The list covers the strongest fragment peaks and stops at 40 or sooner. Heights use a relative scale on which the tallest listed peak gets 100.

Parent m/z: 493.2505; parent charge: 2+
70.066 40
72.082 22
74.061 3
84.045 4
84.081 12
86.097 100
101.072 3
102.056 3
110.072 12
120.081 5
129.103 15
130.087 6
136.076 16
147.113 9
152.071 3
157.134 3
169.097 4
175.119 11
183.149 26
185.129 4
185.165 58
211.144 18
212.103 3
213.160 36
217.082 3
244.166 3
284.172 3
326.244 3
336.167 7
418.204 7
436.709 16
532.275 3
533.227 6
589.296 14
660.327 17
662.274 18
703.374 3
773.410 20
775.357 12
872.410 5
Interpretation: LPIEDAGDR, probability 0.80; IPLEDAGDR, probability 0.20
Peak annotations, taking the likeliest candidate: 175.119: y1+ | 418.204: y4+ | 533.227: y5+ | 662.274: y6+ | 775.357: y7+ | 872.410: y8+ | 436.709: y8++ | 211.144: b2+ | 183.149: a2+ | 70.066: imm P | 84.045: imm E-H2O | 86.097: imm L/I | 102.056: imm E
Further peaks fit a co-eluting peptide: IVIAGPSGSGK, charge 2, m/z 493.29; its peaks: 147.113: y1+ | 213.160: b2+ | 326.244: b3+ | 532.275: y6+ | 589.296: y7+ | 660.327: y8+ | 773.410: y9+

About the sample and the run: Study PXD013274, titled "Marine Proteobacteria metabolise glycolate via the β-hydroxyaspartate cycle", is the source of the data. The sample is from Paracoccus denitrificans PD1222. Conditions of this sample: strain: PD1222; material: cells; time: mid-exponential phase; extract: SDS lysate, tryptic peptides (SP3). Digestion of the proteins employed trypsin. The experiment used Q Exactive as its mass spectrometer.